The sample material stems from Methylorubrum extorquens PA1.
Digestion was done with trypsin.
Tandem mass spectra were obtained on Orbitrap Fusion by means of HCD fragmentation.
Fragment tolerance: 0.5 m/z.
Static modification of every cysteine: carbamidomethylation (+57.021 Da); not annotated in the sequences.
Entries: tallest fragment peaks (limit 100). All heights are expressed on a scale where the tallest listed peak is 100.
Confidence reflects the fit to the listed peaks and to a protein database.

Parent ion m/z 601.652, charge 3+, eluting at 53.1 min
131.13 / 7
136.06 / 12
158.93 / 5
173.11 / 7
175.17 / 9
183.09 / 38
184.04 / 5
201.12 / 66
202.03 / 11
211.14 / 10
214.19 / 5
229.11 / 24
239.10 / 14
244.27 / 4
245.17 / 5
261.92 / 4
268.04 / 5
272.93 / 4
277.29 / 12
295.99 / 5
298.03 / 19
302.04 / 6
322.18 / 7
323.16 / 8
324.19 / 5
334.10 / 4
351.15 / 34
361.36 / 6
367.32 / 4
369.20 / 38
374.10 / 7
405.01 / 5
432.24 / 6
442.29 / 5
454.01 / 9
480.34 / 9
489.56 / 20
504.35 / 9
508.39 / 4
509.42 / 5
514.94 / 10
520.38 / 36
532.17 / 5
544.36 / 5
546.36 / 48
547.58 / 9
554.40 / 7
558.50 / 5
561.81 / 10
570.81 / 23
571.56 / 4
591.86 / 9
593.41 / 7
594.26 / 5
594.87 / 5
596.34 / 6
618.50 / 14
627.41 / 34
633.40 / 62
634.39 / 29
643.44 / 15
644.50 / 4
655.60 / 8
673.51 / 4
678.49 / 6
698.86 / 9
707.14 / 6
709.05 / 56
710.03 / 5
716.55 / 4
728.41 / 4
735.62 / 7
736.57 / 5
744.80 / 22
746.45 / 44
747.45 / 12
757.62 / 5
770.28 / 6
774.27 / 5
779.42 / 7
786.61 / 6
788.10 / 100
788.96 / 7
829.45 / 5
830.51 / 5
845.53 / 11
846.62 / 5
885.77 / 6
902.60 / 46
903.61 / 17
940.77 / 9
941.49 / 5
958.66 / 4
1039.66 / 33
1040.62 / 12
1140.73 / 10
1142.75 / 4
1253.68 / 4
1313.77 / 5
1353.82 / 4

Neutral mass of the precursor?
Mass (neutral) 1801.934 Da, computed as (m/z − 1.00728) × 3.

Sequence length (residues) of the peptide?
It contains 18 residues.

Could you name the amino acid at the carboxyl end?
Arginine [R].

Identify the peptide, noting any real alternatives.
EVSAYITHGVLSGGAVSR
Probability correct: 99%

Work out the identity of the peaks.
y(16)^2+ at 788.10, a(2) at 201.12, y(7) at 633.40, y(14)^2+ at 709.05, y(6) at 546.36, y(10) at 902.60, y(8) at 746.45, b(4)-18 at 369.20, y(11)^2+ at 520.38, y(13)^2+ at 627.41, y(11) at 1039.66, y(7) M+1 at 634.39, b(2) at 229.11, y(12)^2+ at 570.81, y(15)^2+ at 744.80, y(10) M+1 at 903.61, y(13)-18^2+ at 618.50, Y immonium at 136.06, y(11) M+1 at 1040.62, y(8) M+1 at 747.45, y(9) at 845.53, y(12) at 1140.73, b(2)-18 at 211.14, y(1) at 175.17, y(3) at 361.36, y(4) at 432.24, y(9) M+1 at 846.62, b(9) at 958.66, y(2)-18 at 244.27, y(13) at 1253.68

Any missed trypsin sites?
No site was missed.

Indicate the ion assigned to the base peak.
The identity of the m/z 788.10 peak is y(16)^2+: the last 16 residues (SAYITHGVLSGGAVSR), charge 2+.

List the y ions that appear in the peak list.
y1, y3, y4, y6, y7, y8, y9, y10, y11, y12, y13, y14, y15 and y16.

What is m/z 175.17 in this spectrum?
m/z 175.17 is assigned as y(1), that is, the last residue (R), charge 1+.